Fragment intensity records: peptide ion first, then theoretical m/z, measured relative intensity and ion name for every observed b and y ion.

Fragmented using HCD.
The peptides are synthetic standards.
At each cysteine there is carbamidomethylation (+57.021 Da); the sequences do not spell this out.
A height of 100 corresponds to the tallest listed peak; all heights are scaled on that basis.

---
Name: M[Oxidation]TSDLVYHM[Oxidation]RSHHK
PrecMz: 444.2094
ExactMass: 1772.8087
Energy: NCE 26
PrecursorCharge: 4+
ms2:
  147.113: 12  # y1
  249.090: 10  # b2
  284.172: 8  # y2
  316.824: 4  # y7³⁺
  371.179: 13  # y8³⁺
  404.201: 16  # y9³⁺
  406.203: 10  # y6²⁺
  421.231: 1  # y3
  441.896: 24  # y10³⁺
  451.149: 13  # b4
  474.733: 34  # y7²⁺
  480.238: 23  # y11³⁺
  509.249: 63  # y12³⁺
  542.932: 8  # y13³⁺
  556.264: 100  # y8²⁺
  564.233: 11  # b5
  605.799: 42  # y9²⁺
  662.341: 19  # y10²⁺
  719.854: 18  # y11²⁺
  745.829: 4  # b12²⁺
  763.370: 5  # y12²⁺
  811.399: 1  # y6

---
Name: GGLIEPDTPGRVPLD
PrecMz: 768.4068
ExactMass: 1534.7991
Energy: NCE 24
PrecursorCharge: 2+
ms2:
  115.050: 1  # b2
  134.045: 1  # y1
  228.134: 42  # b3
  247.129: 1  # y2
  341.218: 40  # b4
  344.182: 42  # y3
  377.216: 2  # y7²⁺
  427.740: 1  # y8²⁺
  443.250: 7  # y4
  470.261: 53  # b5
  533.780: 35  # y10²⁺
  547.285: 1  # b11²⁺
  567.314: 1  # b6
  596.820: 1  # b12²⁺
  598.301: 10  # y11²⁺
  599.351: 1  # y5
  645.346: 3  # b13²⁺
  654.843: 4  # y12²⁺
  656.373: 1  # y6
  682.341: 1  # b7
  701.888: 5  # b14²⁺
  711.385: 1  # y13²⁺
  739.896: 1  # y14²⁺
  753.425: 25  # y7
  783.388: 8  # b8
  854.473: 10  # y8
  937.463: 1  # b10
  969.500: 3  # y9
  1066.553: 100  # y10
  1093.564: 2  # b11
  1192.632: 13  # b12
  1195.595: 21  # y11
  1308.679: 2  # y12

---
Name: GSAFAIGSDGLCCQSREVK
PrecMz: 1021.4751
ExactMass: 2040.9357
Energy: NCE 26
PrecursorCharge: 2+
ms2:
  246.181: 17  # y2
  434.203: 33  # b5
  547.287: 32  # b6
  748.335: 38  # y13²⁺
  804.877: 36  # y14²⁺
  806.368: 61  # b9
  840.396: 16  # y15²⁺
  898.888: 15  # b17²⁺
  906.446: 14  # y7
  913.930: 14  # y16²⁺
  948.422: 43  # b18²⁺
  949.448: 30  # y17²⁺
  976.473: 15  # b11
  1236.582: 100  # y10
  1351.609: 13  # y11
  1495.663: 68  # y13

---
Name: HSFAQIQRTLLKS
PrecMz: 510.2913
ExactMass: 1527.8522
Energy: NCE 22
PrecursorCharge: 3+
ms2:
  106.050: 8  # y1
  225.098: 18  # b2
  234.145: 15  # y2
  286.135: 2  # b5²⁺
  342.677: 1  # b6²⁺
  347.229: 2  # y3
  372.167: 2  # b3
  423.264: 1  # y7²⁺
  443.204: 2  # b4
  479.806: 1  # y8²⁺
  484.757: 3  # b8²⁺
  535.281: 8  # b9²⁺
  571.262: 6  # b5
  579.354: 3  # y10²⁺
  591.823: 40  # b10²⁺
  648.365: 100  # b11²⁺
  652.888: 18  # y11²⁺
  684.346: 1  # b6
  696.404: 27  # y12²⁺
  712.412: 9  # b12²⁺
  812.405: 1  # b7
  845.520: 1  # y7
  958.604: 1  # y8

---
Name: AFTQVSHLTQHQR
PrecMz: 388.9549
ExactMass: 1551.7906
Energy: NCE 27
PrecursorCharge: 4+
ms2:
  175.119: 12  # y1
  219.113: 18  # b2
  220.622: 6  # y3²⁺
  303.178: 18  # y2
  307.167: 4  # y7³⁺
  320.160: 2  # b3
  335.175: 8  # y5²⁺
  336.177: 4  # y8³⁺
  369.200: 4  # y9³⁺
  391.717: 15  # y6²⁺
  411.886: 1  # y10³⁺
  440.236: 30  # y3
  445.569: 20  # y11³⁺
  460.246: 46  # y7²⁺
  503.762: 67  # y8²⁺
  553.297: 100  # y9²⁺
  568.295: 18  # y4
  617.326: 24  # y10²⁺
  667.850: 23  # y11²⁺
  669.343: 58  # y5
  782.427: 36  # y6
  919.486: 6  # y7
  1006.518: 7  # y8

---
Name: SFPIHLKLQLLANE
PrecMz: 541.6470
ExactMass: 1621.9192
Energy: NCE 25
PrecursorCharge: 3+
ms2:
  148.060: 91  # y1
  235.108: 100  # b2
  262.103: 33  # y2
  332.160: 9  # b3
  333.140: 8  # y3
  348.197: 11  # b6²⁺
  445.245: 3  # b4
  446.225: 3  # y4
  532.816: 6  # b9²⁺
  559.309: 4  # y5
  582.303: 6  # b5
  589.358: 35  # b10²⁺
  589.848: 30  # y10²⁺
  645.900: 33  # b11²⁺
  646.390: 30  # y11²⁺
  681.419: 42  # b12²⁺
  694.917: 75  # y12²⁺
  738.440: 34  # b13²⁺
  823.482: 3  # b7
  928.546: 3  # y8
  936.567: 2  # b8
  1041.630: 2  # y9
  1064.625: 4  # b9
  1177.709: 2  # b10
  1178.689: 4  # y10

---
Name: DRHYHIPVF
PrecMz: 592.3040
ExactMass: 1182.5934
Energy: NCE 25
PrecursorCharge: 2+
ms2:
  166.086: 21  # y1
  265.155: 4  # y2
  272.135: 1  # b2
  355.162: 12  # b5²⁺
  362.207: 75  # y3
  411.704: 19  # b6²⁺
  460.230: 13  # b7²⁺
  475.292: 8  # y4
  509.764: 48  # b8²⁺
  534.791: 6  # y8²⁺
  572.258: 4  # b4
  709.316: 13  # b5
  775.414: 2  # y6
  822.401: 100  # b6

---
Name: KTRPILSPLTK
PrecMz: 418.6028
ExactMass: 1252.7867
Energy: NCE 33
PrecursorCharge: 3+
ms2:
  147.113: 56  # y1
  229.652: 13  # y4²⁺
  230.150: 25  # b2
  248.160: 79  # y2
  273.168: 3  # y5²⁺
  298.698: 2  # b5²⁺
  355.240: 4  # b6²⁺
  361.245: 12  # y3
  386.251: 3  # b3
  386.252: 3  # y7²⁺
  398.756: 19  # b7²⁺
  434.779: 4  # y8²⁺
  447.282: 20  # b8²⁺
  458.297: 44  # y4
  503.824: 5  # b9²⁺
  512.829: 9  # y9²⁺
  545.329: 34  # y5
  554.348: 16  # b10²⁺
  563.353: 100  # y10²⁺
  596.388: 9  # b5
  658.413: 11  # y6
  709.472: 7  # b6
  796.504: 17  # b7
  868.550: 15  # y8
  1006.641: 5  # b9

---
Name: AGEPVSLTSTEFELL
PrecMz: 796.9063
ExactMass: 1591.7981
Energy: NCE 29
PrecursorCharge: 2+
ms2:
  129.066: 11  # b2
  132.102: 28  # y1
  245.186: 100  # y2
  258.108: 28  # b3
  355.161: 16  # b4
  374.229: 6  # y3
  454.230: 54  # b5
  541.262: 23  # b6
  654.346: 53  # b7
  751.387: 9  # y6
  755.393: 28  # b8
  943.473: 11  # b10
  1072.516: 44  # b11
  1139.583: 15  # y10
  1219.584: 27  # b12
  1348.627: 71  # b13

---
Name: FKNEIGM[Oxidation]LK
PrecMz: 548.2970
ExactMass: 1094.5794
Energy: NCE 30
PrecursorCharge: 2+
ms2:
  147.113: 7  # y1
  260.197: 6  # y2
  276.171: 40  # b2
  390.214: 10  # b3
  407.232: 3  # y3
  464.254: 23  # y4
  474.763: 39  # y8²⁺
  519.256: 4  # b4
  577.338: 22  # y5
  632.340: 4  # b5
  689.362: 2  # b6
  706.380: 20  # y6
  820.423: 100  # y7
  836.397: 2  # b7
  948.518: 3  # y8
  949.481: 3  # b8

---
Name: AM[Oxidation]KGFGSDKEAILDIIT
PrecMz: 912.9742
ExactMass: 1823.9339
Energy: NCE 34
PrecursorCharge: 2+
ms2:
  120.066: 3  # y1
  219.080: 36  # b2
  233.150: 22  # y2
  347.175: 10  # b3
  404.196: 11  # b4
  469.724: 1  # b9²⁺
  534.245: 15  # b10²⁺
  551.265: 20  # b5
  569.763: 41  # b11²⁺
  608.286: 9  # b6
  626.306: 55  # b12²⁺
  682.848: 27  # b13²⁺
  695.318: 6  # b7
  740.361: 100  # b14²⁺
  796.903: 18  # b15²⁺
  810.345: 13  # b8
  853.445: 2  # b16²⁺
  938.440: 8  # b9
  1067.483: 8  # b10
  1138.520: 18  # b11
  1251.604: 16  # b12
  1364.688: 5  # b13
  1479.715: 12  # b14
  1592.799: 3  # b15

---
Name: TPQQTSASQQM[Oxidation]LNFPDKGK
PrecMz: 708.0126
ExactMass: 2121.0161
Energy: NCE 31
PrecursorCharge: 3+
ms2:
  147.113: 11  # y1
  199.108: 18  # b2
  204.134: 33  # y2
  327.166: 11  # b3
  332.229: 39  # y3
  455.225: 21  # b4
  459.756: 4  # y8²⁺
  533.273: 14  # y9²⁺
  544.309: 100  # y5
  556.273: 15  # b5
  643.305: 12  # b6
  691.377: 43  # y6
  704.848: 5  # y12²⁺
  714.342: 28  # b7
  740.367: 5  # y13²⁺
  783.883: 11  # y14²⁺
  801.374: 6  # b8
  805.420: 63  # y7
  834.406: 22  # y15²⁺
  898.436: 17  # y16²⁺
  918.504: 41  # y8
  929.432: 15  # b9
  962.465: 12  # y17²⁺
  1057.491: 12  # b10
  1065.540: 18  # y9